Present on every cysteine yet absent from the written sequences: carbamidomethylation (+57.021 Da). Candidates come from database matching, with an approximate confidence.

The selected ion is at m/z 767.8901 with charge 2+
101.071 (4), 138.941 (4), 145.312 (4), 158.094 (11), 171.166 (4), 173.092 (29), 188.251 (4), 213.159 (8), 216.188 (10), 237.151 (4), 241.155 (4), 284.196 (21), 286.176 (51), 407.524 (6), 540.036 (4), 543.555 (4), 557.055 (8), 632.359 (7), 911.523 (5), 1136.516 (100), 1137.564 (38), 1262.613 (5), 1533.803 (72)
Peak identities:
1136.52: y10
173.09: b2
286.18: b3
158.09: y1-NH3
Hits:
* TALLPSDSVFAEER | 60%
* other | 40%
Neutral mass: 1533.766 Da

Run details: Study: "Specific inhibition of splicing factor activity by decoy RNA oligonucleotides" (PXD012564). The biological source of the sample is Homo sapiens. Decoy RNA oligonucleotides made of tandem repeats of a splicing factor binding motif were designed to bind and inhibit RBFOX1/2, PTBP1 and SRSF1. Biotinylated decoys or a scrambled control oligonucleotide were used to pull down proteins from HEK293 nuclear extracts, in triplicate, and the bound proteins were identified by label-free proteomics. Conditions of this sample: strain: HEK293; material: nuclear extract; extract: biotinylated RNA oligonucleotide pull-down. Digestion of the proteins employed trypsin. Recorded on Q Exactive. Charge deconvolution was applied to those fragments whose charge was readable.